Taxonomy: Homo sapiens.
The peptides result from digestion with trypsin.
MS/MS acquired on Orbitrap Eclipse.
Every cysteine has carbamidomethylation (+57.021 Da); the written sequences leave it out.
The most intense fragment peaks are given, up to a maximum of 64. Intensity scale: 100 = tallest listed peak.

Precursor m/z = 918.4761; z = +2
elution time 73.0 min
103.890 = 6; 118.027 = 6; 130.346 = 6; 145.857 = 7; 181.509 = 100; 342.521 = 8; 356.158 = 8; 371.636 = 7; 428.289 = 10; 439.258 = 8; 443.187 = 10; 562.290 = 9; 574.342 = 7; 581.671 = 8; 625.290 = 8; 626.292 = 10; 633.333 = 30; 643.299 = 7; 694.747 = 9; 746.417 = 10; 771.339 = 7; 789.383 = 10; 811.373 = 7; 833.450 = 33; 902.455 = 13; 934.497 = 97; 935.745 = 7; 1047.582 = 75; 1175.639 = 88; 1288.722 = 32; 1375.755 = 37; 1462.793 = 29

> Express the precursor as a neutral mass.
The expression (m/z − 1.00728) × 2 evaluates to 1834.938 Da.

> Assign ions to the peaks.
[(562.290, "y5"), (633.333, "y6 +A"), (746.417, "y7 +I"), (833.450, "y8 +S"), (934.497, "y9 +T"), (1047.582, "y10 +I"), (1175.639, "y11 +Q"), (1288.722, "y12 +L"), (1375.755, "y13 +S"), (1462.793, "y14 +S"), (789.383, "b8"), (902.455, "b9 +I"), (356.158, "b4-H2O"), (443.187, "b5-H2O")]

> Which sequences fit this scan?
ASNTSSLQITSIANATTR
Certainty: 99%

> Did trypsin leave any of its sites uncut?
Count: 0.

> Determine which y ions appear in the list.
y5, y6, y7, y8, y9, y10, y11, y12, y13 and y14.